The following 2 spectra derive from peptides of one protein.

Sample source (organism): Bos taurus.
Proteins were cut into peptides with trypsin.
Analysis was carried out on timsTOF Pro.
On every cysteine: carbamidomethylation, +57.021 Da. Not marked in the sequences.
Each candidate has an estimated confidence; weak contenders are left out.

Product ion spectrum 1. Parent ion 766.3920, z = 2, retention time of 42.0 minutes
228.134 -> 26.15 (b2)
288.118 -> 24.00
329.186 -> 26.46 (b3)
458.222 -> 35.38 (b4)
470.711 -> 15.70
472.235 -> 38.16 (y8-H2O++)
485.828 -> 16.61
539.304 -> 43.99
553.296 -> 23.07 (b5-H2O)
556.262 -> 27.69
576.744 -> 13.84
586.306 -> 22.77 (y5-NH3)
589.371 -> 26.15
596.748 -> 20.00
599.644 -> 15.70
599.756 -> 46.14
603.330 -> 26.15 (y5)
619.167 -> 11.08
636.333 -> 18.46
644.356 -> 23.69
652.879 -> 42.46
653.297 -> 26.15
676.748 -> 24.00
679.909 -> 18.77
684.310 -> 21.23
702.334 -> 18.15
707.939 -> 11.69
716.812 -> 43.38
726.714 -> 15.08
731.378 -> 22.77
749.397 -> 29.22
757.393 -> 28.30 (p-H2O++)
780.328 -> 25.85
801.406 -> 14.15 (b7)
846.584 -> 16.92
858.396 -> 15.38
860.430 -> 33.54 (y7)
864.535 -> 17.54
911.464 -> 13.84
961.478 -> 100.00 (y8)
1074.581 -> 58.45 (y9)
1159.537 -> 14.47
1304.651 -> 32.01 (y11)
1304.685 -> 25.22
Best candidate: VQTEITEQEDLVK
Confidence in the match: 99%
Lower-ranked matches: none in contention

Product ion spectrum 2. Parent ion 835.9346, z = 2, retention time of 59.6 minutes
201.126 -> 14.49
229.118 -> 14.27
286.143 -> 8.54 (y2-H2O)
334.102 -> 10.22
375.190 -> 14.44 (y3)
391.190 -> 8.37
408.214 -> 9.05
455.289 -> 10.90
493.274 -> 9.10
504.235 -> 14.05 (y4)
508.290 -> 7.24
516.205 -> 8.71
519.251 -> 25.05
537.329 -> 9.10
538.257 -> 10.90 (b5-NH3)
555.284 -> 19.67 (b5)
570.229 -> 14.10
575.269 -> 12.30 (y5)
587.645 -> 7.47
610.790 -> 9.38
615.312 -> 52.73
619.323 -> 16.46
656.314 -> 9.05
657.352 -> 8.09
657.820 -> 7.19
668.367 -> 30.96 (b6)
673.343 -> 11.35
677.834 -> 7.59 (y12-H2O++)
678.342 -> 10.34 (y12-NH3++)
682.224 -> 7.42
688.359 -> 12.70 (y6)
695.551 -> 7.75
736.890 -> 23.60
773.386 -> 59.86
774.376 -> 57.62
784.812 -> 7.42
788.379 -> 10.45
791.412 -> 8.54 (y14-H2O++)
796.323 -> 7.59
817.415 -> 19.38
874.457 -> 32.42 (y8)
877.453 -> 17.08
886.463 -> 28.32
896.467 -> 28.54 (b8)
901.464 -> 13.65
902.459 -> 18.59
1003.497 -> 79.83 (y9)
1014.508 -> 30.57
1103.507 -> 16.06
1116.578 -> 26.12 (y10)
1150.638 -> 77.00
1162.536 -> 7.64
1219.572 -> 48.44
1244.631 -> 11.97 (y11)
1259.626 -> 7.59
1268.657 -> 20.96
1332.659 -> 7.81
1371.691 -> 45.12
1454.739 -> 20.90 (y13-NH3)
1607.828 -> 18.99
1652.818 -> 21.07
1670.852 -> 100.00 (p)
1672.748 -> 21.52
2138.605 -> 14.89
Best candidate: AQVQQLEVSLAEAER
Confidence in the match: 99%
Lower-ranked matches: none in contention

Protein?
Golgin B1 (GOLGB1, A0AAA9SMB5).